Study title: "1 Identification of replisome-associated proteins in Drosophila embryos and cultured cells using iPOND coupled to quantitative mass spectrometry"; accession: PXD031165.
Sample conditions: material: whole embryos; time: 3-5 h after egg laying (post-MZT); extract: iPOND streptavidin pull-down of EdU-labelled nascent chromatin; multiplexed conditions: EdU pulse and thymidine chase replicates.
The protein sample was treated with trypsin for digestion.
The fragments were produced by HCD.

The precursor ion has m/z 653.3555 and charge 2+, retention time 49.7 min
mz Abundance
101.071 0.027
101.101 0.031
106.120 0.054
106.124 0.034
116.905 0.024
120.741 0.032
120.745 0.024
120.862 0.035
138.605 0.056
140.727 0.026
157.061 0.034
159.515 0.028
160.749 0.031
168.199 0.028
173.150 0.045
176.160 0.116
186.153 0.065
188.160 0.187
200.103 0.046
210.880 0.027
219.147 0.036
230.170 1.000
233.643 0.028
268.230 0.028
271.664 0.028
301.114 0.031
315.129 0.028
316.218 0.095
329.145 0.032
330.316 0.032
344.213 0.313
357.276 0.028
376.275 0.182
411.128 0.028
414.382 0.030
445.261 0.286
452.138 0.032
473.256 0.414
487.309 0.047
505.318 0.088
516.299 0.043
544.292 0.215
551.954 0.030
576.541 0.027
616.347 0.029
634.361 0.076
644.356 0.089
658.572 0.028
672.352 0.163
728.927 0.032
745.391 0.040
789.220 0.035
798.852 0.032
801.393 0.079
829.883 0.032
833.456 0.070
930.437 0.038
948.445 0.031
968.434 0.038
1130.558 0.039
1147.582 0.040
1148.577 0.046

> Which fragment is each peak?
376.275 is y1; 505.318 is y2; 634.361 is y3; 833.456 is y5; 344.213 is b1; 473.256 is b2; 544.292 is b3; 672.352 is b4; 801.393 is b5; 930.437 is b6; 487.309 is y2-18; 616.347 is y3-18; 745.391 is y4-17; 316.218 is a1; 445.261 is a2; 516.299 is a3; 644.356 is prec-18(2+); 200.103 is int(AQ); 329.145 is int(EAQ); 101.071 is immonium Q; 230.170 is intact tag

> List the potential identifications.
{"[+229.1629]-NEAQEEK[+229.1629]": "very high"}

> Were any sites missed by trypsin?
Missed sites: 0.

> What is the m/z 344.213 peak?
The ion b1 gives the peak at m/z 344.213; it corresponds to the first residue (N), charge 1+.